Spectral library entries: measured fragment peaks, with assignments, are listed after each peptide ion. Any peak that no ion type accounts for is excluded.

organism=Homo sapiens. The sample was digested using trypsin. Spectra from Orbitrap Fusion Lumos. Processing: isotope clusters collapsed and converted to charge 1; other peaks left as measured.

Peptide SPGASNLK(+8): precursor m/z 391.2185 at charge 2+
m/z=137.117 | y=6.2 | ion=y1-H2O+
m/z=155.082 | y=1.9 | ion=int. PG
m/z=155.127 | y=7.0 | ion=y1+
m/z=157.098 | y=22.9 | ion=a2+
m/z=185.093 | y=9.9 | ion=b2+
m/z=224.104 | y=1.4 | ion=b3-H2O+
m/z=226.119 | y=1.4 | ion=int. PGA
m/z=235.145 | y=6.8 | ion=y4++
m/z=242.114 | y=2.3 | ion=b3+
m/z=268.212 | y=3.7 | ion=y2+
m/z=313.152 | y=1.4 | ion=b4+
m/z=330.141 | y=1.9 | ion=int. GASN
m/z=382.215 | y=1.8 | ion=precursor-H2O++
m/z=382.255 | y=1.5 | ion=y3+
m/z=427.195 | y=1.6 | ion=int. PGASN
m/z=469.288 | y=7.3 | ion=y4+
m/z=540.279 | y=1.6 | ion=int. PGASNL
m/z=540.324 | y=8.9 | ion=y5+
m/z=579.336 | y=1.5 | ion=y6-H2O+
m/z=597.346 | y=77.2 | ion=y6+
m/z=694.399 | y=100.0 | ion=y7+
Confidence: confident

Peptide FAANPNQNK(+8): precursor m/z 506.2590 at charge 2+
m/z=120.081 | y=43.1 | ion=immonium F
m/z=137.117 | y=35.7 | ion=y1-H2O+
m/z=155.127 | y=10.0 | ion=y1+
m/z=191.118 | y=37.1 | ion=a2+
m/z=219.113 | y=48.4 | ion=b2+
m/z=290.150 | y=15.0 | ion=b3+
m/z=511.272 | y=7.2 | ion=y4+
m/z=591.299 | y=11.3 | ion=y5-NH3+
m/z=608.325 | y=100.0 | ion=y5+
m/z=722.368 | y=35.0 | ion=y6+
m/z=793.405 | y=76.3 | ion=y7+
m/z=864.440 | y=24.4 | ion=y8+
Confidence: confident

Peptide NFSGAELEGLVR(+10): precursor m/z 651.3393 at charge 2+
m/z=120.081 | y=9.3 | ion=immonium F
m/z=185.128 | y=3.3 | ion=y1+
m/z=201.087 | y=1.2 | ion=int. AE
m/z=234.124 | y=35.7 | ion=a2+
m/z=245.093 | y=3.0 | ion=b2-NH3+
m/z=262.119 | y=18.9 | ion=b2+
m/z=284.196 | y=1.2 | ion=y2+
m/z=331.140 | y=1.4 | ion=b3-H2O+
m/z=332.124 | y=1.7 | ion=b3-NH3+
m/z=349.151 | y=3.6 | ion=b3+
m/z=454.302 | y=7.9 | ion=y4+
m/z=583.345 | y=9.0 | ion=y5+
m/z=696.429 | y=12.9 | ion=y6+
m/z=807.462 | y=1.3 | ion=y7-H2O+
m/z=825.470 | y=17.9 | ion=y7+
m/z=896.508 | y=9.2 | ion=y8+
m/z=953.530 | y=42.0 | ion=y9+
m/z=1022.551 | y=3.9 | ion=y10-H2O+
m/z=1040.562 | y=100.0 | ion=y10+
Confidence: confident

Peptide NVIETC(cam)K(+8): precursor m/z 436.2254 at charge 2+
m/z=137.116 | y=7.5 | ion=y1-H2O+
m/z=155.127 | y=5.2 | ion=y1+
m/z=186.124 | y=69.8 | ion=a2+
m/z=214.119 | y=15.2 | ion=b2+
m/z=315.158 | y=13.9 | ion=y2+
m/z=327.202 | y=2.6 | ion=b3+
m/z=329.669 | y=2.6 | ion=y5++
m/z=398.191 | y=3.5 | ion=y3-H2O+
m/z=416.205 | y=27.7 | ion=y3+
m/z=527.238 | y=11.5 | ion=y4-H2O+
m/z=545.248 | y=27.9 | ion=y4+
m/z=640.322 | y=9.2 | ion=y5-H2O+
m/z=658.332 | y=100.0 | ion=y5+
Confidence: confident